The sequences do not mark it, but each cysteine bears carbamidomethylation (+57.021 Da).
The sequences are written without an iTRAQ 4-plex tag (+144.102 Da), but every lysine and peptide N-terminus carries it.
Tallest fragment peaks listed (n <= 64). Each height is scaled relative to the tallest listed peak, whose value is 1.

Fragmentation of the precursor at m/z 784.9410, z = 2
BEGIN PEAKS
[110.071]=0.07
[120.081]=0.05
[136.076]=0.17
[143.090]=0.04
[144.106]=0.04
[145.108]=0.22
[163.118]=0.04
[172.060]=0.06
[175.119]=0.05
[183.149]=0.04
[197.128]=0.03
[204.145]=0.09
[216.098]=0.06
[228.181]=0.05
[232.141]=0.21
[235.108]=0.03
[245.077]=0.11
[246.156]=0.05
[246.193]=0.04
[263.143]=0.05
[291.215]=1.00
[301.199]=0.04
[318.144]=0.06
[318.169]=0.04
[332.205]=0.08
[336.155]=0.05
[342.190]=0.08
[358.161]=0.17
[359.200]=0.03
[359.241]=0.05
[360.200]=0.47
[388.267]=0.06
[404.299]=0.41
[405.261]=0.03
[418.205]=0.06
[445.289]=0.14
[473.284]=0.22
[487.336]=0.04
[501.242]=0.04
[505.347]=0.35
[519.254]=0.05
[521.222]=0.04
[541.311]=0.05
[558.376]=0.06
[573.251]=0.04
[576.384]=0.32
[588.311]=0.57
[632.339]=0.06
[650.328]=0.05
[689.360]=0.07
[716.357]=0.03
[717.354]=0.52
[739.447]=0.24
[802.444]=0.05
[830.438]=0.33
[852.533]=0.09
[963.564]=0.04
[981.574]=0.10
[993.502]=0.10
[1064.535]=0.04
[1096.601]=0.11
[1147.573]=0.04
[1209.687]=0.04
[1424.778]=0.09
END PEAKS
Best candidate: SQIDELYATIK - secure
PTMs: only the fixed ones | Formula: C65[13C]6H117N15[15N]2O22 | Calculated monoisotopic mass: 1567.8701 Da | Cleavages seen: 10 of 10 | Protein match: Long-chain-fatty-acid--CoA ligase 1 (Acsl1, P41216) | Residues: 688-698 | Taxon: Mus musculus | Order taken from the database: none
Annotation: 291.215 y1 | 588.311 b4 | 717.354 b5 | 360.200 b2 | 404.299 y2 | 505.347 y3 | 830.438 b6 | 576.384 y4 | 739.447 y5 | 145.108 tag ion | 473.284 b3 | 232.141 b1 | 136.076 imm. Y | 358.161 int. IDE | 445.289 a3 | 245.077 int. DE | 1096.601 y8 | 981.574 y7 | 993.502 b7 | 852.533 y6 | 204.145 a1 | 332.205 a2 | 342.190 b2-H2O | 689.360 a5 | 558.376 y4-H2O | 318.144 int. YAT-H2O | 802.444 a6 | 336.155 int. YAT | 487.336 y3-H2O | 1209.687 y9 | 1147.573 b9-H2O | 1064.535 b8 | 521.222 int. DELY | 963.564 y7-H2O | 235.108 int. YA

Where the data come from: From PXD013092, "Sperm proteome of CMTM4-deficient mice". The sample material stems from Mus musculus. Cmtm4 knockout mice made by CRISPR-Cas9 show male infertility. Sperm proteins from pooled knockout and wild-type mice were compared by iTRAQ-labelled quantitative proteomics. Proteolysis: trypsin. Acquisition was done on Q Exactive.